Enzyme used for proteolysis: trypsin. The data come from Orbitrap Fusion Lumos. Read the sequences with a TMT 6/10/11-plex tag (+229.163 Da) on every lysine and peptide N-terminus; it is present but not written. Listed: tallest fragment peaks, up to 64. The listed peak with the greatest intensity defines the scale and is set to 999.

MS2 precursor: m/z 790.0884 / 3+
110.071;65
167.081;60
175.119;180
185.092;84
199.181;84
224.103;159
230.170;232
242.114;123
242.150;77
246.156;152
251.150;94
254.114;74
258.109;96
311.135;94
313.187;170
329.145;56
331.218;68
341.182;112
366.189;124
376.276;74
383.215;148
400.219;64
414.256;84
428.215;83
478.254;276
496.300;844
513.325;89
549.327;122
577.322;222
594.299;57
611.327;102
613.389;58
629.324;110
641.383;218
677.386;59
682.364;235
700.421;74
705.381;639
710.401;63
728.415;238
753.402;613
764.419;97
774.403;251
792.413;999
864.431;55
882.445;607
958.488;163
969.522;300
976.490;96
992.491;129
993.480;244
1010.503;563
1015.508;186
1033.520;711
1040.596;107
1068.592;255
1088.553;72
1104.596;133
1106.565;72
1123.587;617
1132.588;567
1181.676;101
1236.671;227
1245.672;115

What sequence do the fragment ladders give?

Charge 3+ and m/z 790.0884 put the neutral mass of the precursor at 2367.243 Da.

y ladder, starting at 19.018 for water plus a proton, read from the C-terminus:
y1 175.119: +156.101 = R
y2 246.156: +71.037 = A
y3 383.215: +137.059 = H
y4 496.300: +113.085 = L/I
y5 611.327: +115.027 = D
y6 682.364: +71.037 = A
y7 753.402: +71.038 = A
y8 882.445: +129.043 = E
y9 1010.503: +128.058 = Q
y10 1123.587: +113.084 = L/I
y11 1236.671: +113.084 = L/I
Gap from the last y ion to MH+: 1131.58 = a gap, left open

Here is the b series, read from the N-terminus and starting from a proton (1.007):
b1 331.218: +330.211 = T with the terminal +229.16
b2 478.254: +147.036 = M(+15.99)
b3 577.322: +99.068 = V
b4 705.381: +128.059 = Q
b5 792.413: +87.032 = S
b7 976.490: +184.077 = a gap that may be P + S (this step gives no order)
b8 1033.520: +57.030 = G
b9 1132.588: +99.068 = V
b10 1245.672: +113.084 = L/I

Sequence with mass gaps: TM[+15.9949]VQS{184.077}GVLLQEAADLHAR. L stands for leucine or isoleucine, which have the same mass.

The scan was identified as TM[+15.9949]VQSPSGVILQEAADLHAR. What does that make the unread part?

PS accounts for the 184.077 gap (calc. 184.085).
Its calculated mass is 2367.242 Da, and the precursor gives 2367.243.

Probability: 99%
Peak assignments:
b5 792.413
y4 496.300
b8 1033.520
b4 705.381
y10 1123.587
y7 753.402
y8 882.445
b9 1132.588
y9 1010.503
b8-CH4SO 969.522
b2 478.254
b9-CH4SO 1068.592
b5-H2O 774.403
y9-NH3 993.480
b5-CH4SO 728.415
y6 682.364
cleaved tag 230.170
y11 1236.671
b3 577.322
b4-CH4SO 641.383
b8-H2O 1015.508
y1 175.119
b7-H2O 958.488
int PSG-H2O 224.103
y2 246.156
y3 383.215
a9 1104.596
y9-H2O 992.491
y3-NH3 366.189
int PSG 242.114
a3 549.327
b10 1245.672
int PSGV 341.182
y5 611.327
b10-CH4SO 1181.676
a5 764.419
int QE 258.109
b7 976.490
int LH 251.150
int QEA-H2O 311.135
b3-CH4SO 513.325
b2-CH4SO 414.256
int SP 185.092
int LQ 242.150
y10-NH3 1106.565
b1 331.218
H immonium 110.071
int SP-H2O 167.081
a4 677.386
y5-NH3 594.299
int QEA 329.145
y8-H2O 864.431